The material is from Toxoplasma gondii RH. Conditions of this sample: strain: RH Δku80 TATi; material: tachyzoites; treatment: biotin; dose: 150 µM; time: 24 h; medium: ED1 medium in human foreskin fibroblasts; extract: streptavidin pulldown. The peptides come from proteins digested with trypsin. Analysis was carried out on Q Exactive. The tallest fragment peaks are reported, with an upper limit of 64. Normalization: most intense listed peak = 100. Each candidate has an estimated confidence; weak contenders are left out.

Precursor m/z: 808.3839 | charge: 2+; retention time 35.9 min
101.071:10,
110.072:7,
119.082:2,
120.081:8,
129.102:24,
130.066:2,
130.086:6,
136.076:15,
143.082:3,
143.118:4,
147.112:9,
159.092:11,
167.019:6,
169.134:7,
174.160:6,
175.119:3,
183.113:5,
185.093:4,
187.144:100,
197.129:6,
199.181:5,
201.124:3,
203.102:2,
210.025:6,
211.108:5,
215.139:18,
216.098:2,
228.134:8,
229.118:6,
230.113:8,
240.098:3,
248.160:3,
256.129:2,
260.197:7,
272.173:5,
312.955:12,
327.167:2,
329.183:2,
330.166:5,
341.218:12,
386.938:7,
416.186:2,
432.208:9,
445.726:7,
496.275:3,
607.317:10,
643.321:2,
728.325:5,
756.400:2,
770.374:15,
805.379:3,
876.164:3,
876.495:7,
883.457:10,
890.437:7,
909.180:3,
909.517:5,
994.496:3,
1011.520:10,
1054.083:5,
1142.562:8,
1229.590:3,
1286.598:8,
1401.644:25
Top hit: TIDGSMQLYSMELK
Reliability: probable
Calculated mass: 1614.7633 Da
Precursor mass error: -6.2 ppm
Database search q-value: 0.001
Source protein: Clathrin heavy chain (BN1205_084360, B9PTE8)
Position in protein: 200-213
Order not fixed by the main ion series: T1-I2, S10-E12
Fragment matches:
y1	147.112
y2	260.197
y5	607.317
y6	770.374
y7	883.457
y8	1011.520
y9	1142.562
y10	1229.590
y11	1286.598
y12	1401.644
b2	215.139
b3	330.166
y1-H2O	129.102
y1-NH3	130.086
y8-NH3	994.496
b2-H2O	197.129
a2	187.144
int ID-CO	201.124
int ID	229.118
Q immonium	101.071
Y immonium	136.076